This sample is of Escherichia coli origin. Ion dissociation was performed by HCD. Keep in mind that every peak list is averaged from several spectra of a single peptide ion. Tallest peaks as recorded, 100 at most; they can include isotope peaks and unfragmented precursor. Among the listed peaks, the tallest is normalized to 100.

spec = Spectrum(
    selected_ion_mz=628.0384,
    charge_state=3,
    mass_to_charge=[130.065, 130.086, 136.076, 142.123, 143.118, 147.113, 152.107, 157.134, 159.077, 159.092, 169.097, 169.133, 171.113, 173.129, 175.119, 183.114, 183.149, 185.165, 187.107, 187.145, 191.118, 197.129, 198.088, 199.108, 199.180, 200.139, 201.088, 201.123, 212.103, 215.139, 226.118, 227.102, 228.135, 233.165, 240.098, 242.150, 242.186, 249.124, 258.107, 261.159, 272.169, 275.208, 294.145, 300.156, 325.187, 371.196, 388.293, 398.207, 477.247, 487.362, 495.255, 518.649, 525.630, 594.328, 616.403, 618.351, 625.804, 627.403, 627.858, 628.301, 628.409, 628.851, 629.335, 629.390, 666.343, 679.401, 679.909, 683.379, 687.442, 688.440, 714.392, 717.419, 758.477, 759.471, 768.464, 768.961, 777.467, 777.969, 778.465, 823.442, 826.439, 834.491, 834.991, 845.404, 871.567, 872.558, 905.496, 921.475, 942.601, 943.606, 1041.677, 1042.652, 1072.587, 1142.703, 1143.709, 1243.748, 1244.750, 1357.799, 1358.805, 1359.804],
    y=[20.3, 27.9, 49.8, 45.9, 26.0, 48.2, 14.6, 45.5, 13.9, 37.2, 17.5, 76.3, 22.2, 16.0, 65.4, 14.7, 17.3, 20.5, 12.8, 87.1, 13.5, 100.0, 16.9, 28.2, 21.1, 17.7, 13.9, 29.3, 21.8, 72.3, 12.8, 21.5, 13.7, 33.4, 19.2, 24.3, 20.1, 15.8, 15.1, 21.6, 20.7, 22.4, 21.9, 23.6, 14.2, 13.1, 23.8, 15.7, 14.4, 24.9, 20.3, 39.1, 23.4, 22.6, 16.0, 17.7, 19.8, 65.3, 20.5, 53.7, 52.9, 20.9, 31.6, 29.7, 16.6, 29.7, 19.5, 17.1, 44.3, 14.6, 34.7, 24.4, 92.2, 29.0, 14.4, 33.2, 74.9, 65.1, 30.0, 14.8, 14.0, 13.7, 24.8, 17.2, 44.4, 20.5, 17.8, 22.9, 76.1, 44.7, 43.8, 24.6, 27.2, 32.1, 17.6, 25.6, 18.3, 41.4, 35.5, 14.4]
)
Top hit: ITNPVNTTVAIAAEVLKK
Estimated probability: 0.99
Molecular formula: C84H148N22O26; Theoretical neutral mass: 1881.0935 Da; Intensity explained: 48%; Order not fixed by the main ion series: I1-T2, P4-V5
Interpreted peaks: 130.09 = y1-NH3+ | 147.11 = y1+ | 187.15 = a2+ | 197.13 = b2-H2O+ | 215.14 = b2+ | 275.21 = y2+ | 300.16 = int AEV | 371.20 = int AAEV | 388.29 = y3+ | 487.36 = y4+ | 518.65 = y15+++ | 616.40 = y5+ | 679.40 = y13++ | 679.91 = y13++ M+1 | 687.44 = y6+ | 688.44 = y6+ M+1 | 758.48 = y7+ | 759.47 = y7+ M+1 | 768.46 = y15-H2O++ | 768.96 = y15-NH3++ | 777.47 = y15++ | 777.97 = y15++ M+1 | 778.47 = y15++ M+2 | 823.44 = b8-H2O+ | 834.49 = y16++ | 834.99 = y16++ M+1 | 871.57 = y8+ | 872.56 = y8+ M+1 | 942.60 = y9+ | 943.61 = y9+ M+1 | 1041.68 = y10+ | 1142.70 = y11+ | 1143.71 = y11+ M+1 | 1243.75 = y12+ | 1244.75 = y12+ M+1 | 1357.80 = y13+ | 1358.81 = y13+ M+1 | 1359.80 = y13+ M+2